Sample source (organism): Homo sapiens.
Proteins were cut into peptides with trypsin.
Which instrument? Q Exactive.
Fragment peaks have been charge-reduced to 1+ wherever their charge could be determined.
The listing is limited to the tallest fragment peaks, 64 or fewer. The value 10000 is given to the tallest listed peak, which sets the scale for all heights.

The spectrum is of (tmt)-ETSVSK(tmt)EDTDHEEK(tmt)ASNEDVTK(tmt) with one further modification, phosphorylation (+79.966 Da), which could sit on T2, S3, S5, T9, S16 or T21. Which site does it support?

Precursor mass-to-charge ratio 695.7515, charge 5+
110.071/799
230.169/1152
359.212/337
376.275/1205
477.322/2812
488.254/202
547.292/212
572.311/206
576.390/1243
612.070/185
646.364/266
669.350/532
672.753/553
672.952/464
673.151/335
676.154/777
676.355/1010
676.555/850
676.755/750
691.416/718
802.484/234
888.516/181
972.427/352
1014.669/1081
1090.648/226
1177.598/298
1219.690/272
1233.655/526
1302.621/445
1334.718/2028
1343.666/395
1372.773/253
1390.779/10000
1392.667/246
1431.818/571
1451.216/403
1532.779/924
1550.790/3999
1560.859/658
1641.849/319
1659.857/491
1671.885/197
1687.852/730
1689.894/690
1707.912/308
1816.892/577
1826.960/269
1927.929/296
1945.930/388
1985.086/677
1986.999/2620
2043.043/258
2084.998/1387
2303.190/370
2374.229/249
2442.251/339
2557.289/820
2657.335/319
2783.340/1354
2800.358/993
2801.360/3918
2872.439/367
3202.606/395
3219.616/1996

Evidence: y2 at 477.322, y3 at 576.390 and y4 at 691.416. Fits S16. Does not fit T21. The modification must be on S16, not on T9, to fit b10 at 1550.790, b11 at 1687.852 and b12 at 1816.892. Fits S16, not S5: b8 at 1334.718, b10 at 1550.790 and b11 at 1687.852. The modification is located at S16, i.e. (tmt)-ETSVSK(tmt)EDTDHEEK(tmt)AS(ph)NEDVTK(tmt).

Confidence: firm
Ions assigned:
- 376.28: y1
- 477.32: y2
- 576.39: y3
- 691.42: y4
- 359.21: b1
- 547.29: b3
- 646.36: b4
- 1090.65: b6
- 1219.69: b7
- 1334.72: b8
- 1550.79: b10
- 1687.85: b11
- 1816.89: b12
- 1945.93: b13
- 2303.19: b14
- 2374.23: b15
- 1392.67: b18^2+
- 1431.82: y9-H3PO4
- 1560.86: y10-H3PO4
- 1689.89: y11-H3PO4
- 1826.96: y12-H3PO4
- 2043.04: y14-H3PO4
- 1532.78: b10-H2O
- 1927.93: b13-H2O
- 2557.29: b17-H3PO4
- 1343.67: b18-H3PO4^2+
- 2801.36: b19-H3PO4
- 1659.86: a11
- 676.15: p-H3PO4^5+
- 110.07: immonium H
- 230.17: cleaved tag
- 676.36: p-H3PO4^5+ isotope
- 676.56: p-H3PO4^5+ 2nd isotope
- 676.76: p-H3PO4^5+ 3rd isotope